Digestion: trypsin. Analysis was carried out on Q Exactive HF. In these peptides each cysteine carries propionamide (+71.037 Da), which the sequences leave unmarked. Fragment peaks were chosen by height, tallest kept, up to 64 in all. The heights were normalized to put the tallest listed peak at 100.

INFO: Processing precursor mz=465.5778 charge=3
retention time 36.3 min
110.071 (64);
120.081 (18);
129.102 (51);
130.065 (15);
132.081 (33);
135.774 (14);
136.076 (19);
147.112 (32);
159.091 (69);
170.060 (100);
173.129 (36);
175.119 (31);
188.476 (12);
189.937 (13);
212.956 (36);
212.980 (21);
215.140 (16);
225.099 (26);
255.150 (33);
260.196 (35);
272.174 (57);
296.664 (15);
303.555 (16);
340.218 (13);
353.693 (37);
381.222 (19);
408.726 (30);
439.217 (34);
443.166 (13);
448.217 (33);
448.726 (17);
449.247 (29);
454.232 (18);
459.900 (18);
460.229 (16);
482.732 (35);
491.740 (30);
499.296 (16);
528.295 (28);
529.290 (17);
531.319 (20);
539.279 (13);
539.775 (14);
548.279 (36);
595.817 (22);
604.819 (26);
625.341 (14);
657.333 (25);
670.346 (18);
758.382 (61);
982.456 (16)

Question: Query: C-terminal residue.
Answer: R, arginine.

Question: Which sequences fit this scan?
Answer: WLLSHTEQQPR
Match confidence: confident, 99%
Lower-ranked matches: none found

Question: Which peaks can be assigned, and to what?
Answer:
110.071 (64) imm(H);
120.081 (18) ?;
129.102 (51) ?;
130.065 (15) ?;
132.081 (33) ?;
135.774 (14) ?;
136.076 (19) ?;
147.112 (32) ?;
159.091 (69) imm(W);
170.060 (100) ?;
173.129 (36) ?;
175.119 (31) y1;
188.476 (12) ?;
189.937 (13) ?;
212.956 (36) ?;
212.980 (21) ?;
215.140 (16) ?;
225.099 (26) internal-SH;
255.150 (33) y2-NH3;
260.196 (35) ?;
272.174 (57) y2;
296.664 (15) ?;
303.555 (16) ?;
340.218 (13) ?;
353.693 (37) ?;
381.222 (19) ?;
408.726 (30) ?;
439.217 (34) y7-H2O(2+);
443.166 (13) ?;
448.217 (33) y7(2+);
448.726 (17) ?;
449.247 (29) ?;
454.232 (18) ?;
459.900 (18) precursor-NH3(3+);
460.229 (16) ?;
482.732 (35) y8-H2O(2+);
491.740 (30) y8(2+);
499.296 (16) ?;
528.295 (28) y4;
529.290 (17) ?;
531.319 (20) ?;
539.279 (13) y9-H2O(2+);
539.775 (14) y9-NH3(2+);
548.279 (36) y9(2+);
595.817 (22) y10-H2O(2+);
604.819 (26) y10(2+);
625.341 (14) ?;
657.333 (25) y5;
670.346 (18) ?;
758.382 (61) y6;
982.456 (16) y8

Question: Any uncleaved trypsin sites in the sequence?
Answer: The peptide contains none.

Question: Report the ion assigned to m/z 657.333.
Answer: Ion y5 is the peak at m/z 657.333: the last 5 residues (EQQPR), charge 1+.

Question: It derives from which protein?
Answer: Purine nucleoside phosphorylase (A0AAA9TPI6), residues 16 to 26.